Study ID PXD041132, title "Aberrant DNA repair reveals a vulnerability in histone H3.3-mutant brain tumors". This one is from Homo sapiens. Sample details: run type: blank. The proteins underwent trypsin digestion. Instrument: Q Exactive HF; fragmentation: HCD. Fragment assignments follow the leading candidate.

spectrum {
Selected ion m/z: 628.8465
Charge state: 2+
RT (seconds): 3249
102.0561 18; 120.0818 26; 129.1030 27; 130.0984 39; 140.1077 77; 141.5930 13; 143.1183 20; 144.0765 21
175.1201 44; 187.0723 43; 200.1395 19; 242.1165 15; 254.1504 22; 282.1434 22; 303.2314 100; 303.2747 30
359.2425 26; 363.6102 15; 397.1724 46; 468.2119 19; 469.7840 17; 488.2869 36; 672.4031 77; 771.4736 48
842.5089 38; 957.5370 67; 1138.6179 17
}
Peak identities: 102.0561 a1+, 175.1201 y1+, 187.0723 b2+, 282.1434 b3-H2O+, 359.2425 y3+, 397.1724 b4-H2O+, 468.2119 b5-H2O+, 488.2869 y4+, 672.4031 y5+, 771.4736 y6+, 842.5089 y7+, 957.5370 y8+
Call: EGIDAVK[Propionyl]EALR, 0.90
Elemental formula: C54H93N15O19
Precursor mass error: +1.0 ppm
Share of listed intensity explained: 51%
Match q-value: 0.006
Protein match: Eukaryotic translation initiation factor 2 subunit 1 (EIF2S1, P05198)
Residues: 203-213
Termini: one end was not made by the enzyme
Order not fixed by the main ion series: E1-G2, A9-L10